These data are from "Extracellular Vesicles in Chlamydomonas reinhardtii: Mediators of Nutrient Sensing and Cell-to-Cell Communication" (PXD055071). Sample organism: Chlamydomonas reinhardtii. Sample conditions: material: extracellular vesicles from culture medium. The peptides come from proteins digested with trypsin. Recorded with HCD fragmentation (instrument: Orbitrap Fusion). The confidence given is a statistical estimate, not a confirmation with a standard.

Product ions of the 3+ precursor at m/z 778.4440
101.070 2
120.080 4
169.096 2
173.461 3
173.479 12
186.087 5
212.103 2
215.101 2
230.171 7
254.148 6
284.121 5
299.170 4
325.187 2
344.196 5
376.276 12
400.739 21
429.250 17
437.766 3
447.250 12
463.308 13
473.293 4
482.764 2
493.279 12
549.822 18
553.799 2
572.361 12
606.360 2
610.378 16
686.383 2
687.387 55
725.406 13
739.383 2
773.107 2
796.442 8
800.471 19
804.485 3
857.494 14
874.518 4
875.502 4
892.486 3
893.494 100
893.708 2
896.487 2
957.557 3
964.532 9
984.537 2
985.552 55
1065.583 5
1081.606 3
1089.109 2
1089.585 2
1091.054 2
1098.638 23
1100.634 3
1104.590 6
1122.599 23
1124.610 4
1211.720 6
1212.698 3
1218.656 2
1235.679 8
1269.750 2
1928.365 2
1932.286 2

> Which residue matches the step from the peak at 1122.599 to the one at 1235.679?
Measured gap 113.080 versus residue mass 113.084: a match to leucine or isoleucine (L/I).

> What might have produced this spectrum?
[TMT6plex]-TAAVDLGQLIGTAPADFSK[TMT6plex]
Confidence in the match: 99%

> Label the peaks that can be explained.
893.494 = y6; 687.387 = b5; 985.552 = b8; 1122.599 = y9; 1098.638 = b9; 800.471 = b6; 610.378 = y3; 857.494 = b7; 725.406 = y4; 463.308 = y2; 376.276 = y1; 447.250 = y6 2+; 572.361 = b4; 964.532 = y7; 1235.679 = y10; 796.442 = y5; 230.171 = intact tag; 1211.720 = b10; 1104.590 = y9-H2O; 1065.583 = y8; 186.087 = internal-GQ; 473.293 = b3; 299.170 = internal-LGQ; 120.080 = immonium F; 957.557 = a8; 1081.606 = b9-NH3; 169.096 = internal-AP; 101.070 = immonium Q; 482.764 = y7 2+; 1218.656 = y10-NH3; 215.101 = internal-VD

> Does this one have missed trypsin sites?
Missed cleavages: none.

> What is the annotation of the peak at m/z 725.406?
The ion at m/z 725.406 is y4, corresponding to the last 4 residues (DFSK), charge 1+.

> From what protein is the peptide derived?
TIR domain-containing protein (CHLRE_01g054550v5, A0A2K3E8A0), residues 316 to 334 (not unique: other genes encoding it, 1).

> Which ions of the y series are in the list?
y1, y2, y3, y4, y5, y6, y7, y8, y9 and y10.